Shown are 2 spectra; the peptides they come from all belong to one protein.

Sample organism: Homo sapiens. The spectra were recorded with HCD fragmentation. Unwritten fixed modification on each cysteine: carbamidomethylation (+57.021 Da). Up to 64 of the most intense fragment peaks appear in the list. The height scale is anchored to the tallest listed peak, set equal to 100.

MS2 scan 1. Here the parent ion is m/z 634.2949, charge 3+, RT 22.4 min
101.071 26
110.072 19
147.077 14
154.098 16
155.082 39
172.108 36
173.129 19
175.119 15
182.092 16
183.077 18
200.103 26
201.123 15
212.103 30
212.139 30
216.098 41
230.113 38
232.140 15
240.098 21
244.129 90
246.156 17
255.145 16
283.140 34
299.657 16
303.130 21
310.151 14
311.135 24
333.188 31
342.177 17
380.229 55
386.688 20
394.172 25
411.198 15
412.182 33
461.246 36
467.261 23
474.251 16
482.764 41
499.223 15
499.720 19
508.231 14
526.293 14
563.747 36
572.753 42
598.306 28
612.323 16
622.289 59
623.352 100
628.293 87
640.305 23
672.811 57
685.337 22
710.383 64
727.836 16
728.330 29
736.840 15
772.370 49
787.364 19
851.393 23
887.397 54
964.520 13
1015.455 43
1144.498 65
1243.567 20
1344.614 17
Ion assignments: 175.119 y1; 232.140 y2; 333.188 y3; 461.246 y4; 598.306 y5; 299.657 y5^2; 685.337 y6; 772.370 y7; 386.688 y7^2; 887.397 y8; 1015.455 y9; 508.231 y9^2; 1144.498 y10; 572.753 y10^2; 1243.567 y11; 622.289 y11^2; 1344.614 y12; 672.811 y12^2; 736.840 y13^2; 787.364 y14^2; 851.393 y16^2; 200.103 b2; 499.223 y9-H2O^2; 499.720 y9-NH3^2; 563.747 y10-H2O^2; 727.836 y13-H2O^2; 728.330 y13-NH3^2; 182.092 b2-H2O; 183.077 b2-NH3; 240.098 b3-NH3; 310.151 b4-H2O; 311.135 b4-NH3; 411.198 b5-H2O; 412.182 b5-NH3; 640.305 b7-H2O; 101.071 a1; 172.108 a2; 628.293 precursor-H2O^3; 173.129 int(TV-CO); 201.123 int(TV); 212.103 int(TQ-H2O); 230.113 int(TQ); 110.072 imm. H
Rank 1: QAGATQTVEQDSSHQTGR
Est. probability: 99%

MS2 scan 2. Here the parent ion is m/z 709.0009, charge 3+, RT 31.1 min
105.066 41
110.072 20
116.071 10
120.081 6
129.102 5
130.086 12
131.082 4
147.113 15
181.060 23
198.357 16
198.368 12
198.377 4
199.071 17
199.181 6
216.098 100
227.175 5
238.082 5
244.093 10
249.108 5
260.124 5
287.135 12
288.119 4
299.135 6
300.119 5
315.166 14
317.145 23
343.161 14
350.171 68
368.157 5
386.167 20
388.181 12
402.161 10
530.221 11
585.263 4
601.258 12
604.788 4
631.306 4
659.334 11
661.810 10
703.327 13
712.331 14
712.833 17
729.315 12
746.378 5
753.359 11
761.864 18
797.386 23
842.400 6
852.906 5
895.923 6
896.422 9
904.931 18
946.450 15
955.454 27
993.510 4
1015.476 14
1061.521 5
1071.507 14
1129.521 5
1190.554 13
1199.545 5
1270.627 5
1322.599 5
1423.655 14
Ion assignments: 249.108 y2; 386.167 y3; 530.221 y5; 601.258 y6; 729.315 y7; 842.400 y8; 1071.507 y10; 604.788 y11^2; 1322.599 y13; 661.810 y13^2; 1423.655 y14; 712.331 y14^2; 761.864 y15^2; 797.386 y16^2; 904.931 y18^2; 955.454 y19^2; 216.098 b2; 317.145 b3; 368.157 y3-H2O; 1190.554 y11-H2O; 753.359 y15-NH3^2; 852.906 y17-NH3^2; 895.923 y18-H2O^2; 896.422 y18-NH3^2; 946.450 y19-H2O^2; 199.071 b2-NH3; 299.135 b3-H2O; 300.119 b3-NH3; 585.263 b6-H2O; 703.327 precursor-NH3^3; 287.135 int(SQA); 315.166 int(VTGG); 388.181 int(TSQA); 110.072 imm. H; 712.833 y14^2 13C
Rank 1: SQTSQAVTGGHTQIQAGSHTE
Est. probability: 99%

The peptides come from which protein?
Cornulin (CRNN, Q9UBG3).

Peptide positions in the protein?
QAGATQTVEQDSSHQTGR (235-252), SQTSQAVTGGHTQIQAGSHTE (336-356).

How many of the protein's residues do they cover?
Coverage = 39/495 residues = 8%.